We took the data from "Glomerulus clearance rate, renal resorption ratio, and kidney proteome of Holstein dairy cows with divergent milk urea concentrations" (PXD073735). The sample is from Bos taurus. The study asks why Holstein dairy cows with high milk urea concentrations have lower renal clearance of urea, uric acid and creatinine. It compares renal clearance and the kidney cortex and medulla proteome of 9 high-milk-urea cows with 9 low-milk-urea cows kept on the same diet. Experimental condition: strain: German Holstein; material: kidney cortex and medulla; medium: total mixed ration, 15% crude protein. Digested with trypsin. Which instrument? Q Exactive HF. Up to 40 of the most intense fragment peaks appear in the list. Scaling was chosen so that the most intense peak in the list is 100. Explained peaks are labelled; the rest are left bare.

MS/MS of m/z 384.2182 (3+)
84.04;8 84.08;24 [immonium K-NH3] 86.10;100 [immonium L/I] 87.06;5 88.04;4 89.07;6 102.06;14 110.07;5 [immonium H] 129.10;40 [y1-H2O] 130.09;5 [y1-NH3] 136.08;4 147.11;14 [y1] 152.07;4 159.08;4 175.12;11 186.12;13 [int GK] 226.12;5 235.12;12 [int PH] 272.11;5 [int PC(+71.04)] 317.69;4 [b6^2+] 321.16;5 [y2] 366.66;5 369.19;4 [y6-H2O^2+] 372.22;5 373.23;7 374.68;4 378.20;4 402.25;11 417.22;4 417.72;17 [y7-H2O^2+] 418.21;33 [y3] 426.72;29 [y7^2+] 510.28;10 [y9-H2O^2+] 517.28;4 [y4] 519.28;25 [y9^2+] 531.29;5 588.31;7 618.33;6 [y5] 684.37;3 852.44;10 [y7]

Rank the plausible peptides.
IGKPHTVPC(+71.04)K
P(correct): 0.99